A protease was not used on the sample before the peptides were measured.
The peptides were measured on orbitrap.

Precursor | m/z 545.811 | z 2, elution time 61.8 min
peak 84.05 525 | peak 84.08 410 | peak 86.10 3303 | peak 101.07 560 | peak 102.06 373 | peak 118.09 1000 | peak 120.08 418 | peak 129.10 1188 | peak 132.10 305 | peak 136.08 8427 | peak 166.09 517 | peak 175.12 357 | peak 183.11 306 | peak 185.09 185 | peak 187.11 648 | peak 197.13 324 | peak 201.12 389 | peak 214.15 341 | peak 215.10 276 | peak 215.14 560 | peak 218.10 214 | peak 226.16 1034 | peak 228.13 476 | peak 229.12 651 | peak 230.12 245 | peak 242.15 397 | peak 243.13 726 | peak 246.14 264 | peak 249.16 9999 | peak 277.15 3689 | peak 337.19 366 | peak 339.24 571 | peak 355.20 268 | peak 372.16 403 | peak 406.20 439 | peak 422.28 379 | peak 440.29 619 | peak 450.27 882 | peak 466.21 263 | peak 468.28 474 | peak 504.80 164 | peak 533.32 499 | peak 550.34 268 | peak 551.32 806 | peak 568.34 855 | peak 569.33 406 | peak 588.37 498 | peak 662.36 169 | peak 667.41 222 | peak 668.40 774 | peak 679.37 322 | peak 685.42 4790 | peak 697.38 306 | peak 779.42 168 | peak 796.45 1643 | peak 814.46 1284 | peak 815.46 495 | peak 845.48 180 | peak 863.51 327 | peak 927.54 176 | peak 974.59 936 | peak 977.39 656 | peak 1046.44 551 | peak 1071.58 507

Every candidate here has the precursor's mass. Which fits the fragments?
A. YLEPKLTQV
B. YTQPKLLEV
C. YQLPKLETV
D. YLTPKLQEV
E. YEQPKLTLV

A, i.e. YLEPKLTQV. Matched b and y ions stand at 9 for A, 2 for B, 2 for C, 4 for D and 2 for E.

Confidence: almost certain, 99%
Peak assignments:
- a2, 249.16
- imm(Y), 136.08
- y6, 685.42
- b2, 277.15
- imm(L/I), 86.10
- y7-H2O, 796.45
- y7, 814.46
- int. PK, 226.16
- y1, 118.09
- int. PKLTQ, 568.34
- y6-NH3, 668.40
- int. LE, 243.13
- y2-NH3, 229.12
- int. PKLT, 440.29
- int. PKL, 339.24
- imm(Q), 101.07
- int. LT, 215.14
- imm(E-H2O), 84.05
- y5, 588.37
- y2-H2O, 228.13
- int. LEPK, 468.28
- b3, 406.20
- imm(K-NH3), 84.08
- imm(E), 102.06
- int. EPK-H2O, 337.19
- int. LT-H2O, 197.13
- int. EPK, 355.20
- y2, 246.14
- int. TQ, 230.12
- y6-H2O, 667.41
- b7, 845.48
- y8, 927.54